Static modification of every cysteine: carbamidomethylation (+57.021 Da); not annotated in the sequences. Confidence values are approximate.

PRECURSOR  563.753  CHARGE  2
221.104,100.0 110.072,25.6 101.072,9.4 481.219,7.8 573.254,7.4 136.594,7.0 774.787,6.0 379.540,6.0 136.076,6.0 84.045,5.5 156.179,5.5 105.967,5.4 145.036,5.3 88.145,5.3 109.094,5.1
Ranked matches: unknown
Observed mass: 1125.491 Da

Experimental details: The sample derives from Homo sapiens. Tandem affinity purification of tagged monobodies against STAT3 from two human leukemia cell lines to test target specificity. Each lane of the SDS-PAGE gel was cut into 4 slices, giving 16 samples. The design is an affinity-enrichment experiment using two monobodies in Jurkat and K562 cells. Tandem mass spectra were obtained on Q Exactive.